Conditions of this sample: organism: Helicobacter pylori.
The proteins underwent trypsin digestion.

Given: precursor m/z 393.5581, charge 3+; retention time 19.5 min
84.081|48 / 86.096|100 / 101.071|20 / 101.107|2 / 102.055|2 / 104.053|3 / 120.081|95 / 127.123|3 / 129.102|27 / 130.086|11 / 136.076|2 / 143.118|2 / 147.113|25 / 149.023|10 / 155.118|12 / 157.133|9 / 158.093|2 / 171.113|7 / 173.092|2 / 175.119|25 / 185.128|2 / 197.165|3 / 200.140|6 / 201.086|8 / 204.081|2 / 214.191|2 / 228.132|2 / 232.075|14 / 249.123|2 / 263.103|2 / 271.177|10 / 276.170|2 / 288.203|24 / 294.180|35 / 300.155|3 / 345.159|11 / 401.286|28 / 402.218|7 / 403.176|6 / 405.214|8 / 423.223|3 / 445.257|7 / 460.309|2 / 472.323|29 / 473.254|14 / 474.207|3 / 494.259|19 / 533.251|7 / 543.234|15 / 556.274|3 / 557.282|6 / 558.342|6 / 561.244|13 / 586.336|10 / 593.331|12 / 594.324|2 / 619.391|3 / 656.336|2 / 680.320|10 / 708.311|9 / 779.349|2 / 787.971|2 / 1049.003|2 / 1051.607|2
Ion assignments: 147.113 is y1; 294.180 is y2; 423.223 is y3; 494.259 is y4; 593.331 is y5; 402.218 is b3; 473.254 is b4; 586.336 is b5; 129.102 is y1-H2O; 130.086 is y1-NH3; 276.170 is y2-H2O; 405.214 is y3-H2O; 101.107 is a1; 214.191 is a2; 445.257 is a4; 558.342 is a5; 143.118 is int VA-CO; 157.133 is int AI-CO; 171.113 is int VA; 173.092 is int AE-CO; 185.128 is int AI; 201.086 is int AE; 204.081 is int C[Carbamidomethyl]A-CO; 232.075 is int C[Carbamidomethyl]A; 300.155 is int VAE; 345.159 is int IC[Carbamidomethyl]A; 84.081 is imm. K-NH3; 86.096 is imm. L/I; 102.055 is imm. E; 120.081 is imm. F
Putative peptide: KIC[Carbamidomethyl]AIVAEFK
ID confidence: confident, 99%
Elemental formula: C54H91N13O14S
Explained intensity: 64%
Bonds covered: 7 of 9
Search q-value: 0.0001
Protein: Cell division protein FtsA (ftsA, O25629)
Position in protein: 16-25
Taxon: Helicobacter pylori
Residues the ladder does not order: K1-C3